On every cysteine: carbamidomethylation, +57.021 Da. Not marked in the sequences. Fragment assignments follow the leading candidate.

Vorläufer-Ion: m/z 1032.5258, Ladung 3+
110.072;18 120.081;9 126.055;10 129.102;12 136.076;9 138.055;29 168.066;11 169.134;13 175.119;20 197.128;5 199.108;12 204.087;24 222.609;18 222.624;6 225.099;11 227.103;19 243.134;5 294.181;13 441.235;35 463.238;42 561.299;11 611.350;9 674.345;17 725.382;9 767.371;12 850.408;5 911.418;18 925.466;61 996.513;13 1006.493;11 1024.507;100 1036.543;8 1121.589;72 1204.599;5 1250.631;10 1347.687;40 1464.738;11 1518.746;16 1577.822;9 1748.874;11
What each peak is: 110.072 is immonium H | 169.134 is PV-CO internal | 175.119 is y1 | 197.128 is PV internal | 199.108 is PT internal | 225.099 is b2 | 227.103 is PE internal | 243.134 is LE internal | 294.181 is PVP internal | 441.235 is PTLE internal | 463.238 is y8²⁺ | 561.299 is y10²⁺ | 674.345 is y12²⁺ | 767.371 is b7 | 911.418 is b9 | 925.466 is y8 | 996.513 is a10 | 1006.493 is b10-H2O | 1024.507 is b10 | 1036.543 is y19²⁺ | 1121.589 is y10 | 1204.599 is b12-H2O | 1250.631 is y11 | 1347.687 is y12 | 1464.738 is b14 | 1518.746 is y14 | 1577.822 is b15 | 1748.874 is b17
Putative peptide: HSLQSVDSGIPTLEIGNPEPVPCSAVHVR
Estimated probability: 90%
PTMs: only the fixed ones
Elemental formula: C133H215N39O44S
Precursor mass error: +1.6 ppm
Explained intensity: 80%
From protein: TBC1 domain family member 14 (TBC1D14, Q9P2M4)
Residues: 59-87
Observed mass: 3094.556 Da
Residues the ladder does not order: H1-S2, L3-D7, S8-G9, P11-E14, G16-N17, P20-V21, P22-V28

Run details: The sample under study is from Homo sapiens. Experimental condition: material: kidney tissue; method: LC-MS/MS, Q Exactive HF. Enzymatic digestion was performed using trypsin. Fragmentation = HCD.